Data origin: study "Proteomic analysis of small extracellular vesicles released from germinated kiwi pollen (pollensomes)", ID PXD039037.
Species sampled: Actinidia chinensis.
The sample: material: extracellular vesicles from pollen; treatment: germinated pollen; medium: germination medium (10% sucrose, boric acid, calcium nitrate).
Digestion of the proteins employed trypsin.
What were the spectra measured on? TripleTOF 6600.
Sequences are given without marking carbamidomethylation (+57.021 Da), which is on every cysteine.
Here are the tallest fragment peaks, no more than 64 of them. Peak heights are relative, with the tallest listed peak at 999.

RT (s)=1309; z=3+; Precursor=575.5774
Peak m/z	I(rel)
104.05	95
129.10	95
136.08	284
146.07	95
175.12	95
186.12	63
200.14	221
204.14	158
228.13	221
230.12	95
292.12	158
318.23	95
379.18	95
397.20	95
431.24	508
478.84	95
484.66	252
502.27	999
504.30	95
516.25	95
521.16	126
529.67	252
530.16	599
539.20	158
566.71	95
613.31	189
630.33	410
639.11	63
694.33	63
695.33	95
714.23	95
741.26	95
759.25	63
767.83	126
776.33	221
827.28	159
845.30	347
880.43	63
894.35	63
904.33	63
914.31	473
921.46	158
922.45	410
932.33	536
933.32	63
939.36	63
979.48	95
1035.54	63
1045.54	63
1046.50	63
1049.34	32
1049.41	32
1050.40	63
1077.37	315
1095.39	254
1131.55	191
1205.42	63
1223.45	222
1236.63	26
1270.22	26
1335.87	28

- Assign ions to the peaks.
  y(1) +R (175.12), y(4) +GQA (431.24), y(5) +A (502.27), y(6) +Q (630.33), y(7)++ +Y (397.20), y(8) +S (880.43), y(14)++ (776.33), b(7) (845.30), b(8) +S (932.33), b(9) +Y (1095.39), b(10) +Q (1223.45), y(6)-NH3 (613.31), y(14)-NH3++ (767.83), b(7)-H2O (827.28), b(8)-H2O (914.31), b(9)-H2O (1077.37), b(9)-H2O++ (539.20), b(10)-H2O (1205.42), a(1) (146.07), a(8) (904.33), M immonium (104.05), Y immonium (136.08)

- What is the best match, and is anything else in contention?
  [+42.0106]-MDNSHSMSYQAGQAR - almost certain

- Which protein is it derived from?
  Late embryogenesis abundant protein (CEY00_Acc30816, A0A2R6P9V8), residues 1 to 15; number of other genes with the same peptide: 1.

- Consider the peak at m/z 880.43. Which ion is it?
  m/z 880.43 is assigned as y(8), that is, the last 8 residues (SYQAGQAR), charge 1+.